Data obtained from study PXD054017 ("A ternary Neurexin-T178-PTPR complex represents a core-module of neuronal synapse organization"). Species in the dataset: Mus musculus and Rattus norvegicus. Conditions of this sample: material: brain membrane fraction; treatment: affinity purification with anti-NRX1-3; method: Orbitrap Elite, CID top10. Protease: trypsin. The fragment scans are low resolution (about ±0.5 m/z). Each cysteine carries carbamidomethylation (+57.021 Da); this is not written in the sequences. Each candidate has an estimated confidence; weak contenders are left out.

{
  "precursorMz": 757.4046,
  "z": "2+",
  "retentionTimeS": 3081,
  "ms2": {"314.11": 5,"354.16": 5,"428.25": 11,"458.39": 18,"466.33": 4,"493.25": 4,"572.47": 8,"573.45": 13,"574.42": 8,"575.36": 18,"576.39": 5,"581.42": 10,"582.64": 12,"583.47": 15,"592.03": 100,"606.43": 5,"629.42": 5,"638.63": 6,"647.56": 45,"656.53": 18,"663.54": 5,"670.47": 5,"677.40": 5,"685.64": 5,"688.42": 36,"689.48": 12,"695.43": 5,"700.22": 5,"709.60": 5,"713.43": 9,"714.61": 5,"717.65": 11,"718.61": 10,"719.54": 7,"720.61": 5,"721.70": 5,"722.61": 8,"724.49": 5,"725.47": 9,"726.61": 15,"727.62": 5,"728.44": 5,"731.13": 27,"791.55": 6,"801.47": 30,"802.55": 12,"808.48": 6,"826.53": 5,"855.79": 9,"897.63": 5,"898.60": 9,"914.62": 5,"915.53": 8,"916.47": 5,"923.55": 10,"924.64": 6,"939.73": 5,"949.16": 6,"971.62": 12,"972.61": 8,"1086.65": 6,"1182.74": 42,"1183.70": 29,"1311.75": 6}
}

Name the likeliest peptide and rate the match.
TTEPNGLILFSHGK
Assignment confidence: 0.99

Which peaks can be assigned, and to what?
- 314.11: b3-18
- 428.25: y4
- 575.36: y5
- 576.39: y5 M+1
- 592.03: y11^2+
- 647.56: y12-18^2+
- 656.53: y12^2+
- 670.47: y6-18
- 688.42: y6
- 689.48: y6 M+1
- 695.43: b7-18
- 713.43: b7
- 714.61: b7 M+1
- 801.47: y7
- 802.55: y7 M+1
- 808.48: b8-18
- 826.53: b8
- 897.63: y8-17
- 914.62: y8
- 971.62: y9
- 972.61: y9 M+1
- 1086.65: b10
- 1182.74: y11
- 1183.70: y11 M+1
- 1311.75: y12